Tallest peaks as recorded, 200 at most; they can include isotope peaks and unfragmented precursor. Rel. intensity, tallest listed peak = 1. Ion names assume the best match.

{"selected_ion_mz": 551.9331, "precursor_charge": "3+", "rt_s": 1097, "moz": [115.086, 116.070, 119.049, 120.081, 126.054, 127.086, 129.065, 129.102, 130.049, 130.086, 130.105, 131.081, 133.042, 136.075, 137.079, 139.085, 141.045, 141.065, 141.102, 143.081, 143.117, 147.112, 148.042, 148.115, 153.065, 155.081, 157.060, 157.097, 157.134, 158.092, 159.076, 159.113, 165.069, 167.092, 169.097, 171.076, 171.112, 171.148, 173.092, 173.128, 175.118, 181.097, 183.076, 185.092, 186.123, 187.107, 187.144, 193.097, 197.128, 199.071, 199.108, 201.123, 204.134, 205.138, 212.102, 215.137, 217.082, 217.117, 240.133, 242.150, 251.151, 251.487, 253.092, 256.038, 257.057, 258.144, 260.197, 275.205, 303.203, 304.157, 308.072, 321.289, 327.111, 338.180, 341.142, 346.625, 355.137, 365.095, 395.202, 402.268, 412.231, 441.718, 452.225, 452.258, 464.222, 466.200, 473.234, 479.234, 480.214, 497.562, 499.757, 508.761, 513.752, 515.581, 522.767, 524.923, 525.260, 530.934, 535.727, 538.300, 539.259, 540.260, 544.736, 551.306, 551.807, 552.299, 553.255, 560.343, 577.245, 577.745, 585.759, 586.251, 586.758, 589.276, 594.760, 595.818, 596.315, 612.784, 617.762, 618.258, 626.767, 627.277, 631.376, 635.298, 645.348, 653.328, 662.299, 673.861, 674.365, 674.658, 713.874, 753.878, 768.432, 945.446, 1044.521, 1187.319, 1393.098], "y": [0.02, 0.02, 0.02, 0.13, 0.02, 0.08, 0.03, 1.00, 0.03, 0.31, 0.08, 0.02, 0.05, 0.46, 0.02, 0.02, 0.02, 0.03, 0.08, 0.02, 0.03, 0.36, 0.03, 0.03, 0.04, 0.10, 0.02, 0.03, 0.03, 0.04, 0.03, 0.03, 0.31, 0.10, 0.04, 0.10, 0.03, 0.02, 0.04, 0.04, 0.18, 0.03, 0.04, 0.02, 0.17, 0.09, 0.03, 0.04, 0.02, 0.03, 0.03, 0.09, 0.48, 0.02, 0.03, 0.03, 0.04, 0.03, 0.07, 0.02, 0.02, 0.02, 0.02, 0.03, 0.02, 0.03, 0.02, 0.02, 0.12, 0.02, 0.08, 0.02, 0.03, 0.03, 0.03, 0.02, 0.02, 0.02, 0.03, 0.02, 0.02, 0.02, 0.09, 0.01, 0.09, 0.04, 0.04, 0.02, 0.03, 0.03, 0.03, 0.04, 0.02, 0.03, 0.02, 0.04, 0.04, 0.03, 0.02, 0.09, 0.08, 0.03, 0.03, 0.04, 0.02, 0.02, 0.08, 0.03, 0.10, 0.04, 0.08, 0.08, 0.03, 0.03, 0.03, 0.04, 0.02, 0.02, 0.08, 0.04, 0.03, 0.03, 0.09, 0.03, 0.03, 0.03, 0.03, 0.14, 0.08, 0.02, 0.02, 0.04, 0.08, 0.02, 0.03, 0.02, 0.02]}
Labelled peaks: y1-H2O at 129.102; y1-NH3 at 130.086; y1-H2O isotope at 130.105; immonium C(cam) at 133.042; y1 at 147.112; y1 isotope at 148.115; y2-H2O at 186.123; y2-NH3 at 187.107; y2 at 204.134; y2 isotope at 205.138; int. GTV-H2O at 240.133; int. GTV at 258.144; y3 at 303.203; b2 at 308.072; b3 at 365.095; y4 at 402.268; int. GVDH[+57.0215] at 466.200; y10^2+ at 538.300; y6 at 560.343; y11^2+ at 595.818; y11^2+ isotope at 596.315; b11-H2O^2+ at 617.762; b11-H2O^2+ isotope at 618.258; b11^2+ at 626.767; y7 at 631.376; y12^2+ at 645.348; y13^2+ at 673.861; y13^2+ isotope at 674.365; y14^2+ at 753.878; y8 at 768.432
First choice: M[+15.9949]C[+57.0215]GVDH[+57.0215]IHAGTVVGK
Confidence: medium, 70%
Could also be: none found

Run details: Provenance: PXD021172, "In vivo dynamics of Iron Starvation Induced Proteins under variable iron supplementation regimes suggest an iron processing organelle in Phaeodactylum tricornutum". Sampled organism(s): Phaeodactylum tricornutum. Sample details: material: cells. The digest was prepared with trypsin. Spectra from Q Exactive Plus.